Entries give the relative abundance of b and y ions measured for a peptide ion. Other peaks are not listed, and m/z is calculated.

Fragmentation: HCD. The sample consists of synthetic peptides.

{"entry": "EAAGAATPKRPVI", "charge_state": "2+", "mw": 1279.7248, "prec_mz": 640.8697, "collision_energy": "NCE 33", "peak_list": [[201.087, 29, "b2"], [272.124, 10, "b3"], [328.223, 8, "y3"], [329.146, 14, "b4"], [355.240, 7, "y6 2+"], [400.183, 16, "b5"], [405.763, 8, "y7 2+"], [441.282, 5, "y8 2+"], [471.220, 8, "b6"], [476.801, 11, "y9 2+"], [484.324, 8, "y4"], [505.311, 36, "y10 2+"], [540.830, 55, "y11 2+"], [572.267, 5, "b7"], [575.322, 11, "b12 2+"], [576.348, 19, "y12 2+"], [612.419, 4, "y5"], [709.472, 100, "y6"], [810.520, 44, "y7"], [881.557, 51, "y8"], [952.594, 13, "y9"], [1009.615, 29, "y10"], [1080.652, 15, "y11"]]}

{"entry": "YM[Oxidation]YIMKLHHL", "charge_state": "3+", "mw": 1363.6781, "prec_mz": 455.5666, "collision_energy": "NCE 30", "peak_list": [[132.102, 14, "y1"], [136.078, 100, "Imm-Y"], [260.156, 4, "y4 2+"], [269.161, 30, "y2"], [311.106, 20, "b2"], [324.203, 2, "y5 2+"], [389.723, 8, "y6 2+"], [406.220, 15, "y3"], [446.265, 7, "y7 2+"], [474.169, 8, "b3"], [519.304, 12, "y4"], [527.797, 21, "y8 2+"], [587.253, 3, "b4"], [601.315, 13, "y9 2+"], [647.399, 9, "y5"], [778.439, 17, "y6"], [891.523, 6, "y7"]]}

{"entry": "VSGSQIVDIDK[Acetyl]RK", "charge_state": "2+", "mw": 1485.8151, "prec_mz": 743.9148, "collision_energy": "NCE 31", "peak_list": [[147.113, 2, "y1"], [187.108, 10, "b2"], [303.214, 3, "y2"], [331.161, 3, "b4"], [458.267, 3, "y7 2+"], [459.220, 16, "b5"], [473.319, 37, "y3"], [514.809, 6, "y8 2+"], [572.304, 17, "b6"], [578.838, 7, "y9 2+"], [588.346, 15, "y4"], [622.354, 13, "y10 2+"], [650.865, 34, "y11 2+"], [671.372, 3, "b7"], [694.381, 40, "y12 2+"], [701.430, 30, "y5"], [786.399, 6, "b8"], [816.457, 62, "y6"], [915.526, 100, "y7"], [1028.610, 52, "y8"], [1156.668, 10, "y9"], [1243.700, 4, "y10"], [1300.722, 12, "y11"], [1387.754, 3, "y12"]]}

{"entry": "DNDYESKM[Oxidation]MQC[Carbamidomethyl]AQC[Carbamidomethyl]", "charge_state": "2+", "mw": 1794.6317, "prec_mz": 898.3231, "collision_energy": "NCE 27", "peak_list": [[179.048, 95, "y1"], [230.077, 33, "b2"], [307.107, 82, "y2"], [345.104, 100, "b3"], [378.144, 33, "y3"], [500.190, 3, "b8 2+"], [508.167, 21, "b4"], [538.175, 52, "y4"], [629.739, 15, "b10 2+"], [637.210, 28, "b5"], [666.233, 17, "y5"], [709.755, 33, "b11 2+"], [724.242, 14, "b6"], [726.275, 4, "y11 2+"], [745.273, 17, "b12 2+"], [783.788, 5, "y12 2+"], [797.274, 8, "y6"], [809.303, 14, "b13 2+"], [852.337, 9, "b7"], [944.309, 4, "y7"], [999.372, 23, "b8"], [1072.404, 17, "y8"], [1130.413, 32, "b9"], [1159.436, 41, "y9"], [1258.471, 52, "b10"], [1288.479, 27, "y10"], [1418.502, 13, "b11"], [1451.542, 8, "y11"], [1489.539, 34, "b12"], [1566.569, 4, "y12"], [1617.598, 11, "b13"]]}

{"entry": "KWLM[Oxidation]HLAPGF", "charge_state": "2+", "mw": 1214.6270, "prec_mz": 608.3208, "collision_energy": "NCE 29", "peak_list": [[166.086, 5, "y1"], [223.108, 2, "y2"], [320.160, 100, "y3"], [391.198, 12, "y4"], [413.226, 4, "b6 2+"], [448.744, 9, "b7 2+"], [497.271, 5, "b8 2+"], [525.781, 6, "b9 2+"], [575.301, 1, "b4"], [641.341, 2, "y6"], [712.360, 4, "b5"], [825.444, 21, "b6"], [896.481, 58, "b7"], [901.460, 2, "y8"], [1087.539, 2, "y9"]]}